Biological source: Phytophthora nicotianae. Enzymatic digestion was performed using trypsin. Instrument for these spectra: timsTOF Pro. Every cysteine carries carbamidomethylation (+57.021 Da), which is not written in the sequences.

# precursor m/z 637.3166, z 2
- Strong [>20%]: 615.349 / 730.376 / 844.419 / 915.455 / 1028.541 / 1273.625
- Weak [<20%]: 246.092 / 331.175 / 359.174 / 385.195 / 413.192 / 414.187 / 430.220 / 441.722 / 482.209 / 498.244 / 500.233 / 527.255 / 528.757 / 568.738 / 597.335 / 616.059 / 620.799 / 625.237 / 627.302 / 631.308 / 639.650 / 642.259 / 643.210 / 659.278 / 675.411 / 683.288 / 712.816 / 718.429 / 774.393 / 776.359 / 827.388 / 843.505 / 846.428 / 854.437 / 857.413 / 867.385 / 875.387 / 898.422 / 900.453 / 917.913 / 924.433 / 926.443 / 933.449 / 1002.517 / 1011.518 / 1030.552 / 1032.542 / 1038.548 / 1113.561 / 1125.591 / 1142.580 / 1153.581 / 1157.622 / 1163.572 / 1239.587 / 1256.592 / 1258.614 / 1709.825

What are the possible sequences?
MNLANDPTIER (high, 99%)

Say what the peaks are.
915.46 y8; 844.42 y7; 615.35 y5; 1028.54 y9; 1273.63 parent; 730.38 y6; 1142.58 y10; 359.17 b3; 246.09 b2; 659.28 b6; 413.19 b4-NH3; 1011.52 y9-NH3; 642.26 b6-NH3; 597.34 y5-H2O; 898.42 y8-NH3; 827.39 y7-NH3

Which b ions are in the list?
b2, b3 and b6.

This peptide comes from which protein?
Vacuolar proton pump subunit B (L916_09363, W2J0F8), residues 240 to 250 (not unique: other genes encoding it, 1).